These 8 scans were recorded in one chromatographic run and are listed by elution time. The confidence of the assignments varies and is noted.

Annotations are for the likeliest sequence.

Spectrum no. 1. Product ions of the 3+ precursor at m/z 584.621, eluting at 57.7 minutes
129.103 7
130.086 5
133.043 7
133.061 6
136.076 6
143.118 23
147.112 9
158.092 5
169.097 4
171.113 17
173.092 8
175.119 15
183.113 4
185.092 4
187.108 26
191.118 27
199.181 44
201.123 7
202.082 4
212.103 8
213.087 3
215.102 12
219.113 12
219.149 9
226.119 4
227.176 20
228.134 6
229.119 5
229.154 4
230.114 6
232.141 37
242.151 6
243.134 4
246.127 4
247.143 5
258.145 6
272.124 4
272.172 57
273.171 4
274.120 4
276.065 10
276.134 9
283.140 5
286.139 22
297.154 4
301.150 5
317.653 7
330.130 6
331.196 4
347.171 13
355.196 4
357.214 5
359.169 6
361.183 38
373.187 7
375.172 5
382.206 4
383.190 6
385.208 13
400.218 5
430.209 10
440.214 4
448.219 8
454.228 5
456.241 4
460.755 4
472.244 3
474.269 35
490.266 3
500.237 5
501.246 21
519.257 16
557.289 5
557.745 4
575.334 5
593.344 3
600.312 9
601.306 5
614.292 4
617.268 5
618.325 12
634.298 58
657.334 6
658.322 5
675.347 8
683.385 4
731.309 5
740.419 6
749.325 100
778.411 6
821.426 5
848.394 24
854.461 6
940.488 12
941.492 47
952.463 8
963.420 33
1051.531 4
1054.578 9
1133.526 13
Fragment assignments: {"175.119": "y1 +R", "232.141": "y2 +G", "361.183": "y3 +E", "474.269": "y4 +L", "634.298": "y5 +C(+57.02)", "317.653": "y5 2+", "749.325": "y6 +D", "848.394": "y7 +V", "963.420": "y8 +D", "1133.526": "y10 +GL", "219.113": "b2 +AF", "347.171": "b3 +Q", "448.219": "b4 +T", "519.257": "b5 +A", "618.325": "b6 +V", "675.347": "b7 +G", "158.092": "y1-NH3", "617.268": "y5-NH3", "731.309": "y6-H2O", "430.209": "b4-H2O", "501.246": "b5-H2O", "600.312": "b6-H2O", "657.334": "b7-H2O", "658.322": "b7-NH3", "191.118": "a2", "143.118": "internal-AV-CO", "171.113": "internal-AV", "173.092": "internal-TA", "187.108": "internal-DV-CO", "201.123": "internal-LD-CO", "212.103": "internal-QT-H2O", "215.102": "internal-DV", "228.134": "internal-AVG", "229.119": "internal-LD", "230.114": "internal-QT", "243.134": "internal-LE", "246.127": "internal-C(+57.02)L-CO", "274.120": "internal-C(+57.02)L", "276.065": "internal-DC(+57.02)", "276.134": "internal-FQ", "283.140": "internal-QTA-H2O", "286.139": "internal-GLD", "301.150": "internal-QTA", "330.130": "internal-DVD", "385.208": "internal-VGLD", "400.218": "internal-QTAV", "133.043": "immonium C(cam)"}
Candidates: {"AFQTAVGLDVDC(+57.02)LEGR isolated at M+1": "high, 99%"}
Modifications: carbamidomethylation on C12
Calculated monoisotopic mass: 1749.8356 Da
Species: Psylliodes chrysocephalus
Residues whose order the peaks leave open: A1-F2

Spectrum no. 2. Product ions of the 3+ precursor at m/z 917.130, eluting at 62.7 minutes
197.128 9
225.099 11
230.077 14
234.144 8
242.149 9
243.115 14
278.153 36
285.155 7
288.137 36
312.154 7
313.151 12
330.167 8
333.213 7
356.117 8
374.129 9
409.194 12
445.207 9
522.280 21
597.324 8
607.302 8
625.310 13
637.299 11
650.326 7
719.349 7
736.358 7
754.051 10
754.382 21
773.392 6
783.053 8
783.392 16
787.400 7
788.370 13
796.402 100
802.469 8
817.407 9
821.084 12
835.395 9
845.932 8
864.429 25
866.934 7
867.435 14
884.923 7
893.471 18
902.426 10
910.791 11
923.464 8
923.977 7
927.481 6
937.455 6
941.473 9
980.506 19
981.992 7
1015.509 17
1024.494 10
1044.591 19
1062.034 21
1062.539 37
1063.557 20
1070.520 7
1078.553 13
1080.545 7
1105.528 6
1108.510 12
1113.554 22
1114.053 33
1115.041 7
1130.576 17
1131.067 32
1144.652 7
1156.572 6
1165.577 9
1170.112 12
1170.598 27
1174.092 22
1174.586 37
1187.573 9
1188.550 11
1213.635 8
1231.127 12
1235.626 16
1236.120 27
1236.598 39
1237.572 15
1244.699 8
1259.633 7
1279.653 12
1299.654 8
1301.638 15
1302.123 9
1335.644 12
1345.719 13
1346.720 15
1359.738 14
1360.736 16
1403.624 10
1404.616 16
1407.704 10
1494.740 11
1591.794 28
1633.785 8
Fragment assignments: {"278.153": "y2 +MK", "409.194": "y3 +M", "522.280": "y4 +L", "637.299": "y5 +D", "1108.510": "y9", "1335.644": "y11 +VQ", "1633.785": "y14 +ANL", "817.407": "y14 2+", "866.934": "y15 2+ +V", "923.464": "y16 2+ +L", "980.506": "y17 2+ +N", "1062.034": "y18 2+ +Y", "1130.576": "y19 2+ +H", "1174.092": "y20 2+ +S", "864.429": "y22 3+ +ML", "288.137": "b3 +GVM", "625.310": "b6 +LSH", "788.370": "b7 +Y", "902.426": "b8 +N", "1015.509": "b9 +L", "1299.654": "b12 +VAN", "650.326": "b12 2+", "1113.554": "b20 2+", "1170.112": "b21 2+ +L", "1235.626": "b22 2+ +M", "1165.577": "y20-NH3 2+", "607.302": "b6-H2O", "910.791": "prec-NH3 3+", "285.155": "internal-VAN", "867.435": "y15 2+ iso1", "1062.539": "y18 2+ iso1", "1114.053": "b20 2+ iso1", "1174.586": "y20 2+ iso1", "1236.120": "b22 2+ iso1"}
Candidates: {"GVMLSHYNLVANLVQGEREDLMMK isolated at M+2": "high, 99%"}
Modifications: none
Calculated monoisotopic mass: 2746.3605 Da
Species: Psylliodes chrysocephalus
Residues whose order the peaks leave open: G1-V2, A11-N12, V14-Q15, G16-E19, M23-K24

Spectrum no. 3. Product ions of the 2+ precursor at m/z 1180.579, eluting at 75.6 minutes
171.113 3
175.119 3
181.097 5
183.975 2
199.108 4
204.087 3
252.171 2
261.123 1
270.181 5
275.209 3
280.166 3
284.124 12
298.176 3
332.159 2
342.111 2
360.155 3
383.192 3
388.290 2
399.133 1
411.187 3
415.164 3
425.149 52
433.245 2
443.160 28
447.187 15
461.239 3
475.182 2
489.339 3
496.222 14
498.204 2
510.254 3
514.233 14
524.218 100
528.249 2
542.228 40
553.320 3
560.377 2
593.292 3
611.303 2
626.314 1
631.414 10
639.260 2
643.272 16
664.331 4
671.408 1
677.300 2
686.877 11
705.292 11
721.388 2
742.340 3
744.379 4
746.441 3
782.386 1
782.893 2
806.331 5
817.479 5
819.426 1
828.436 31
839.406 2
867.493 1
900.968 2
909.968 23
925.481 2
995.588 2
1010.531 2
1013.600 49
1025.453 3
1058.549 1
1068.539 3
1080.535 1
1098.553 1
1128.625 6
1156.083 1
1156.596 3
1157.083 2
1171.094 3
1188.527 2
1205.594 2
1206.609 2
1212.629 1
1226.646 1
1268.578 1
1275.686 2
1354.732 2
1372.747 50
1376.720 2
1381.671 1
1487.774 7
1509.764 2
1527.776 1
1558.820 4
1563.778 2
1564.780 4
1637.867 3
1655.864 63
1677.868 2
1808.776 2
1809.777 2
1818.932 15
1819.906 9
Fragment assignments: {"275.209": "y2 +KK", "388.290": "y3 +L", "489.339": "y4 +T", "560.377": "y5 +A", "631.414": "y6 +A", "746.441": "y7 +D", "817.479": "y8 +A", "1013.600": "y10 +PV", "1128.625": "y11 +D", "1275.686": "y12 +F", "1372.747": "y13 +P", "686.877": "y13 2+", "1487.774": "y14 +D", "1558.820": "y15 +A", "1655.864": "y16 +P", "828.436": "y16 2+", "1818.932": "y17 +Y", "909.968": "y17 2+", "1058.549": "y20 2+ +PTV", "342.111": "b3 +C(+39.99)TP", "443.160": "b4 +T", "542.228": "b5 +V", "705.292": "b6 +Y", "995.588": "y10-H2O", "1354.732": "y13-H2O", "1637.867": "y16-H2O", "819.426": "y16-H2O 2+", "900.968": "y17-H2O 2+", "425.149": "b4-H2O", "524.218": "b5-H2O", "415.164": "a4", "514.233": "a5", "677.300": "a6", "171.113": "internal-VA", "181.097": "internal-TP-H2O", "199.108": "internal-TP", "261.123": "internal-YP", "280.166": "internal-PTV-H2O", "284.124": "internal-PAD", "298.176": "internal-PTV", "332.159": "internal-YPA", "360.155": "internal-DPF", "383.192": "internal-DPVA", "447.187": "internal-YPAD", "461.239": "internal-PTVY", "475.182": "internal-DPFD", "528.249": "internal-PADPF", "643.272": "internal-PADPFD"}
Candidates: {"C(+39.99)TPTVYPADPFDPVADAATLKK": "medium, 75%", "none of these": "very low, 25%"}

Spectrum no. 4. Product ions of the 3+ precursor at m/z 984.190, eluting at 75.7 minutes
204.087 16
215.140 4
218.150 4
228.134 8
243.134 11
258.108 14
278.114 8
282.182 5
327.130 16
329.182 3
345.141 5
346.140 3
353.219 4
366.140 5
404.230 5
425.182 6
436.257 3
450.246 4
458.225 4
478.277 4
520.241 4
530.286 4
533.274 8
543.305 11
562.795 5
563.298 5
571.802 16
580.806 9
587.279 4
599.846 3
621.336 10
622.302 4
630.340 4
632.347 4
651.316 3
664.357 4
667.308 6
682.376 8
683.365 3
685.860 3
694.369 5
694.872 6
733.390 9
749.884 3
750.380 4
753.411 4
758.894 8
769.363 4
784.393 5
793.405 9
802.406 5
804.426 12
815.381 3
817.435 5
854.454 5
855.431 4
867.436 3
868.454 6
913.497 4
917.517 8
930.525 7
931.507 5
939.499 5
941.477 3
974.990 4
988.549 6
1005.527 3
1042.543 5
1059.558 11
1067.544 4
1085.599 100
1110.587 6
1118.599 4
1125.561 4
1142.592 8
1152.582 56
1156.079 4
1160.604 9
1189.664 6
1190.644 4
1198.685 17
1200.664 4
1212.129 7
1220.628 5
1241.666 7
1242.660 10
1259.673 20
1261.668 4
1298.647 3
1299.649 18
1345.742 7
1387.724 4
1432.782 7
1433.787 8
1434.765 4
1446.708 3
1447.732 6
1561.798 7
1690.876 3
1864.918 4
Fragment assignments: {"218.150": "y2 +AK", "404.230": "y3 +W", "533.274": "y4 +E", "632.347": "y5 +V", "733.390": "y6 +T", "804.426": "y7 +A", "917.517": "y8 +L", "988.549": "y9 +A", "1085.599": "y10 +P", "543.305": "y10 2+", "1198.685": "y11 +L", "599.846": "y11 2+", "1345.742": "y12 +F", "1432.782": "y13 +S", "228.134": "b2 +QV", "478.277": "b4 +IH", "817.435": "b7 +PNQ", "930.525": "b8 +I", "1059.558": "b9 +E", "530.286": "b9 2+", "1160.604": "b10 +T", "580.806": "b10 2+", "1259.673": "b11 +V", "630.340": "b11 2+", "1387.724": "b12 +Q", "694.369": "b12 2+", "758.894": "b13 2+ +E", "802.406": "b14 2+ +S", "913.497": "b8-NH3", "1042.543": "b9-NH3", "1142.592": "b10-H2O", "571.802": "b10-H2O 2+", "1241.666": "b11-H2O", "1242.660": "b11-NH3", "621.336": "b11-H2O 2+", "685.860": "b12-NH3 2+", "749.884": "b13-H2O 2+", "750.380": "b13-NH3 2+", "793.405": "b14-H2O 2+", "867.436": "b15-NH3 2+", "215.140": "internal-IE-CO", "243.134": "internal-IE", "258.108": "internal-QE", "282.182": "internal-LPA", "327.130": "internal-QES-H2O", "329.182": "internal-TVQ", "345.141": "internal-QES", "353.219": "internal-PALA", "458.225": "internal-ETVQ", "694.872": "b12 2+ iso1", "1433.787": "y13 iso1"}
Candidates: {"QVIHPNQIETVQESFLPALATVEWAK isolated at M+2": "high, 99%"}
Modifications: none
Calculated monoisotopic mass: 2947.5444 Da
Species: Psylliodes chrysocephalus
Residues whose order the peaks leave open: Q1-V2, I3-H4, P5-Q7, A25-K26

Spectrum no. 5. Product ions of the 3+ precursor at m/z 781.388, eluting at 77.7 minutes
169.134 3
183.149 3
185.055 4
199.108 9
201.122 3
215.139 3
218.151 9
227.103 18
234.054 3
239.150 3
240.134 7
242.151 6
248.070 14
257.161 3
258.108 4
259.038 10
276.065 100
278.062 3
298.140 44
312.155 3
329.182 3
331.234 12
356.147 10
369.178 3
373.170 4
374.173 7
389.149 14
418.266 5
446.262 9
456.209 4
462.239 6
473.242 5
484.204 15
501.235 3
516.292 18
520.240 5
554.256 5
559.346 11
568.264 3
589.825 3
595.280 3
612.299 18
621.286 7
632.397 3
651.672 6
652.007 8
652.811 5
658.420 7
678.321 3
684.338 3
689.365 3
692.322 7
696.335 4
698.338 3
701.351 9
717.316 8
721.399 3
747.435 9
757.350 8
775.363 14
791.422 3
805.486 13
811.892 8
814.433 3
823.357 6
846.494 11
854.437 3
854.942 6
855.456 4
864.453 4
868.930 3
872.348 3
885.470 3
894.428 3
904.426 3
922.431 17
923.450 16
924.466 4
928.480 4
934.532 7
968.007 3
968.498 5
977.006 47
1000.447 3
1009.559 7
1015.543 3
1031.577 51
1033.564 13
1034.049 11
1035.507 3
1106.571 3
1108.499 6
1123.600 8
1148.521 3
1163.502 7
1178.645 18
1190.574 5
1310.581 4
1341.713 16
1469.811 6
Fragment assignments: {"218.151": "y2 +AK", "331.234": "y3 +L", "446.262": "y4 +D", "559.346": "y5 +L", "658.420": "y6 +V", "805.486": "y7 +F", "934.532": "y8 +E", "1031.577": "y9 +P", "516.292": "y9 2+", "1178.645": "y10 +F", "589.825": "y10 2+", "1341.713": "y11 +Y", "1469.811": "y12 +K", "928.480": "y15 2+ +EEQ", "977.006": "y16 2+ +P", "651.672": "y16 3+", "1033.564": "y17 2+ +L", "689.365": "y17 3+", "276.065": "b2 +DC(+57.02)", "389.149": "b3 +L", "872.348": "b7", "1000.447": "b8 +K", "1163.502": "b9 +Y", "1310.581": "b10 +F", "201.122": "y2-NH3", "854.942": "y14-H2O 2+", "855.456": "y14-NH3 2+", "968.007": "y16-H2O 2+", "968.498": "y16-NH3 2+", "248.070": "a2", "199.108": "internal-PE-CO", "227.103": "internal-PE", "257.161": "internal-QK", "258.108": "internal-EQ", "356.147": "internal-PEE", "374.173": "internal-FPE", "473.242": "internal-PEFV", "484.204": "internal-PEEQ", "612.299": "internal-PEEQK", "701.351": "internal-PEFVLD", "775.363": "internal-PEEQKY", "652.007": "y16 3+ iso1"}
Candidates: {"DC(+57.02)LPEEQKYFPEFVLDLAK isolated at M+1": "high, 99%"}
Modifications: carbamidomethylation on C2
Calculated monoisotopic mass: 2340.1348 Da
Species: Psylliodes chrysocephalus
Residues whose order the peaks leave open: D1-C2, E5-Q7, A18-K19

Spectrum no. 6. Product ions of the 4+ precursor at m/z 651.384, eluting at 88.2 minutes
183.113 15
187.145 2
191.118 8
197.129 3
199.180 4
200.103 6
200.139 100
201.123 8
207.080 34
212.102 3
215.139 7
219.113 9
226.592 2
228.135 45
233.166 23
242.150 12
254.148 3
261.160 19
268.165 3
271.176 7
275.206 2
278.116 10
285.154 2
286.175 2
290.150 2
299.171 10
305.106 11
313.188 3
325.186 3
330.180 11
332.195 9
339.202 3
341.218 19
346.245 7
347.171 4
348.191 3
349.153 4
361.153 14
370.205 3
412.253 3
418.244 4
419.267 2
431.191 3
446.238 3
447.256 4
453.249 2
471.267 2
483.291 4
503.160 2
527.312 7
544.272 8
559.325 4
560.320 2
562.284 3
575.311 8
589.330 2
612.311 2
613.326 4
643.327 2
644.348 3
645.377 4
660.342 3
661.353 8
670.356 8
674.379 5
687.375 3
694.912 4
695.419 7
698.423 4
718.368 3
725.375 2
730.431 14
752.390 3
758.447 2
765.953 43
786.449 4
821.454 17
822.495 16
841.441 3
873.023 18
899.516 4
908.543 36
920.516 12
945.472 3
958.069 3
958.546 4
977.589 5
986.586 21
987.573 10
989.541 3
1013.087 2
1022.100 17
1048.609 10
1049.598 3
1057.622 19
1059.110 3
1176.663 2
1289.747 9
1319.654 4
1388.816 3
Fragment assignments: {"275.206": "y2 +KK", "346.245": "y3 +A", "575.311": "y5 +ND", "674.379": "y6 +V", "821.454": "y7 +F", "920.516": "y8 +V", "1048.609": "y9 +K", "1176.663": "y10 +Q", "1289.747": "y11 +I", "645.377": "y11 2+", "1388.816": "y12 +V", "694.912": "y12 2+", "730.431": "y13 2+ +A", "765.953": "y14 2+ +A", "822.495": "y15 2+ +L", "873.023": "y16 2+ +T", "908.543": "y17 2+ +A", "958.069": "y18 2+ +V", "986.586": "y19 2+ +G", "1022.100": "y20 2+ +A", "1057.622": "y21 2+ +A", "228.135": "b2 +NI", "341.218": "b3 +L", "559.325": "b5 +FA", "687.375": "b7 +AG", "786.449": "b8 +V", "958.546": "b10 +AT", "899.516": "y17-H2O 2+", "977.589": "y19-H2O 2+", "1013.087": "y20-H2O 2+", "471.267": "b4-NH3", "613.326": "b6-NH3", "670.356": "b7-NH3", "200.139": "a2", "187.145": "internal-TL-CO", "191.118": "internal-FA-CO", "197.129": "internal-TL-H2O", "200.103": "internal-AAG", "215.139": "internal-TL", "219.113": "internal-FA", "233.166": "internal-LF-CO", "242.150": "internal-IQ", "261.160": "internal-LF", "268.165": "internal-ATL-H2O", "286.175": "internal-ATL", "290.150": "internal-FAA", "299.171": "internal-AAGV", "332.195": "internal-LFA", "347.171": "internal-FAAG", "412.253": "internal-AVIQ", "695.419": "y12 2+ iso1"}
Candidates: {"NILFAAGVATLAAVIQKVFVNDAKK isolated at M+1": "high, 99%"}
Modifications: none
Calculated monoisotopic mass: 2600.5054 Da
Species: Psylliodes chrysocephalus
Residues whose order the peaks leave open: N1-I2, N21-D22

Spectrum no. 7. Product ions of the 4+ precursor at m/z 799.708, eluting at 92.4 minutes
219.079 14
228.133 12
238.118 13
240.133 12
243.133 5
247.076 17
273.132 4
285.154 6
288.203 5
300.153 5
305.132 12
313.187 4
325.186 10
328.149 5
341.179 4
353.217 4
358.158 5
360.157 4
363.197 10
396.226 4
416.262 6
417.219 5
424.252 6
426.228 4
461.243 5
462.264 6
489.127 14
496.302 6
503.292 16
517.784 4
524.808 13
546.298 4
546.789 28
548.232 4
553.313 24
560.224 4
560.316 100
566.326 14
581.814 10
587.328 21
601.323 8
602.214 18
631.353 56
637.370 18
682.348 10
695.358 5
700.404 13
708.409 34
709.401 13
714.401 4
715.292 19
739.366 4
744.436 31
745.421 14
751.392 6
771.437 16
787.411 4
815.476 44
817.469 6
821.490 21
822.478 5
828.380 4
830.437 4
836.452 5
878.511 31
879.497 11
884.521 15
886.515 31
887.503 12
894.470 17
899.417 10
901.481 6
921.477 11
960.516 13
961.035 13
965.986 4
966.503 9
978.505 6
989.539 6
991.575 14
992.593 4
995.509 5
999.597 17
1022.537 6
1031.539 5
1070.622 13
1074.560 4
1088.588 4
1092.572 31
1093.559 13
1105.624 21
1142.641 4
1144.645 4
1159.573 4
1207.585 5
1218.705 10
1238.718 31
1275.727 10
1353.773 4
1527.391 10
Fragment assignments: {"288.203": "y2 +LR", "416.262": "y3 +Q", "503.292": "y4 +S", "560.316": "y5 +G", "631.353": "y6 +A", "744.436": "y7 +L", "815.476": "y8 +A", "886.515": "y9 +A", "999.597": "y10 +L", "1070.622": "y11 +A", "1238.718": "y13 +PA", "325.186": "b3 +NPL", "396.226": "b4 +A", "566.326": "b6 +GL", "637.370": "b7 +A", "708.409": "b8 +A", "821.490": "b9 +L", "878.511": "b10 +G", "991.575": "b11 +L", "1105.624": "b13 +GG", "1218.705": "b14 +L", "1275.727": "b15 +G", "817.469": "y18-NH3 2+", "228.133": "internal-LN", "240.133": "internal-PAA", "285.154": "internal-GLN", "313.187": "internal-AGLA", "341.179": "internal-PTAA", "353.217": "internal-PAAL", "424.252": "internal-PAALA"}
Candidates: {"NPLAGLAALGLGGLGPTAAGGLNPAALAALAGSQLR isolated at M+1": "low, 60%", "NPLAGLAALGLGGLGPTAAGGLN(+0.98)PAALAALAGSQLR": "very low, 35%"}
Species: Psylliodes chrysocephalus

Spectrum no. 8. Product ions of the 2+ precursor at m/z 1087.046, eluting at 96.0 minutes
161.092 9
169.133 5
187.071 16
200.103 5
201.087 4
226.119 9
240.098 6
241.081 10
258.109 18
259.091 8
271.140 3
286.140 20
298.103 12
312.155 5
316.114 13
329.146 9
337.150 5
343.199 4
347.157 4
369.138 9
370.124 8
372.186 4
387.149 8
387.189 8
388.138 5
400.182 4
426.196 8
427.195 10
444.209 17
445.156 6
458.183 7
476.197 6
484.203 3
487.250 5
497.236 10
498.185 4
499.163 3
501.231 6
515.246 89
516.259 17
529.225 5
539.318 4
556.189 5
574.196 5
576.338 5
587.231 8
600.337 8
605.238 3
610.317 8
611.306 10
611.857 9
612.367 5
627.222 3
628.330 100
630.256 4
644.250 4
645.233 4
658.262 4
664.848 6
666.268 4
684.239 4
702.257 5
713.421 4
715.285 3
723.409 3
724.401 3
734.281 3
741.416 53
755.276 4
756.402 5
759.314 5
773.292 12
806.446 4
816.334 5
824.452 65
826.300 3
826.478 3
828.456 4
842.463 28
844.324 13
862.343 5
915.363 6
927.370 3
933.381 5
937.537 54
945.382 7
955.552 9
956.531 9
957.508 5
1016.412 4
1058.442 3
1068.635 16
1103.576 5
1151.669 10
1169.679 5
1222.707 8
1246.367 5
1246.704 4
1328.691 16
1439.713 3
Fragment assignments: {"161.092": "y2 +AA", "347.157": "y4 +GE", "476.197": "y5 +E", "605.238": "y6 +E", "734.281": "y7 +E", "862.343": "y8 +Q", "933.381": "y9 +A", "286.140": "b2 +(+57.02)-ID", "387.189": "b3 +T", "444.209": "b4 +G", "515.246": "b5 +A", "628.330": "b6 +L", "741.416": "b7 +I", "842.463": "b8 +T", "955.552": "b9 +L", "1068.635": "b10 +L", "1169.679": "b11 +T", "329.146": "y4-H2O", "587.231": "y6-H2O", "915.363": "y9-H2O", "426.196": "b4-H2O", "497.236": "b5-H2O", "610.317": "b6-H2O", "723.409": "b7-H2O", "824.452": "b8-H2O", "937.537": "b9-H2O", "1151.669": "b11-H2O", "1222.707": "b12-H2O", "487.250": "a5", "600.337": "a6", "713.421": "a7", "187.071": "internal-EG", "200.103": "internal-AQ", "201.087": "internal-EA", "240.098": "internal-QE-H2O", "241.081": "internal-EE-H2O", "258.109": "internal-QE", "259.091": "internal-EE", "271.140": "internal-AAQ", "298.103": "internal-EEG-H2O", "316.114": "internal-EEG", "343.199": "internal-TGAL", "369.138": "internal-QEE-H2O", "370.124": "internal-EEE-H2O", "372.186": "internal-TAAQ", "387.149": "internal-QEE", "388.138": "internal-EEE", "400.182": "internal-AAQE", "445.156": "internal-EEEG"}
Candidates: {"(+57.02)-IDTGALITLLTAAQEEEGEAA": "medium, 75%", "none of these": "very low, 25%"}

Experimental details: Sample origin: Psylliodes chrysocephalus. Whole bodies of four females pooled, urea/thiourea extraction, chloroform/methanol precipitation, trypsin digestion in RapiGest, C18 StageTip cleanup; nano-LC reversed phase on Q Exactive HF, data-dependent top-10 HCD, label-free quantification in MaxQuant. The sample: material: whole body, adult females (pool of 4). Peptides were produced with trypsin as the protease. Method used for fragmentation: HCD.